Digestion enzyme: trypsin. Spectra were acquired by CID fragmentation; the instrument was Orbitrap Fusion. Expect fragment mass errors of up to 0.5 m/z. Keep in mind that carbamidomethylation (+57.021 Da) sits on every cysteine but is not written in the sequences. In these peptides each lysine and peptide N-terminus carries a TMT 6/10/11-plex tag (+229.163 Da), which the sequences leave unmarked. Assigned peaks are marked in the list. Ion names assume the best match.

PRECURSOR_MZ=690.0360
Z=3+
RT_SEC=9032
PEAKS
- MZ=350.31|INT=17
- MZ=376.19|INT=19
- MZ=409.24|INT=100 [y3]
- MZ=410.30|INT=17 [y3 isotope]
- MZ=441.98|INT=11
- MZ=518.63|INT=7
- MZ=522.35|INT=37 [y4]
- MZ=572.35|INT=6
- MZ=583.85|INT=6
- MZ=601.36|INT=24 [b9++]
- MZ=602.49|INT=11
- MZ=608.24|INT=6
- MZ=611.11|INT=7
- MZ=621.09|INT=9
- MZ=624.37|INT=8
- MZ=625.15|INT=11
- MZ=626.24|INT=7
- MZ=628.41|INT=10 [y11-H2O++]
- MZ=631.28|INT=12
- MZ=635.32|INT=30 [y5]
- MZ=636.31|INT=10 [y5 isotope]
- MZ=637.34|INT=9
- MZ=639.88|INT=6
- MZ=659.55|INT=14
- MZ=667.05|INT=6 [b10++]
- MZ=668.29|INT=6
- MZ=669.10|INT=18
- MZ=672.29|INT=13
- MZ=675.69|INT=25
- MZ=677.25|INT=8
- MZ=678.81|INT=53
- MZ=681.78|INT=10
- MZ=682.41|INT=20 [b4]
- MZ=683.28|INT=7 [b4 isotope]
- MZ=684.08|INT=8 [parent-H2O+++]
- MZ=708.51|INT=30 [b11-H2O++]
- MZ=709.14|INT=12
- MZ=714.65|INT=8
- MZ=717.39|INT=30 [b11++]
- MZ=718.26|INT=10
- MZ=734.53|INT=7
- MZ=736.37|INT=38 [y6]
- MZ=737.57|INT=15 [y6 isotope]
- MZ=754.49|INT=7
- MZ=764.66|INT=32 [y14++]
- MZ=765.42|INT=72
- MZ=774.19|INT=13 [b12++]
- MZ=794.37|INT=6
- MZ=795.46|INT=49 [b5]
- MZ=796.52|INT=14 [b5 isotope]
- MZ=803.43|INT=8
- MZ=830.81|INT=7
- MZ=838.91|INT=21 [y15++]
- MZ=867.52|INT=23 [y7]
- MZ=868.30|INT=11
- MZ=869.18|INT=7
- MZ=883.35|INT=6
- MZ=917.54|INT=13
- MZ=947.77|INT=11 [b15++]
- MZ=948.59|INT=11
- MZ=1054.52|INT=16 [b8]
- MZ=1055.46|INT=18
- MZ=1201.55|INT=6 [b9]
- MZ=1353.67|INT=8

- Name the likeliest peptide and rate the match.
  YFAAISGDFMTLLPHR
How sure: firm

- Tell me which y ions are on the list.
  y3, y4, y5, y6, y7, y14 and y15.

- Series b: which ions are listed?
  b4, b5, b8, b9, b10, b11, b12 and b15.

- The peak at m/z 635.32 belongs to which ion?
  Ion: y5. m/z: 635.32. Corresponds to the last 5 residues (LLPHR), charge 1+.

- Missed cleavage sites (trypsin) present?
  None present.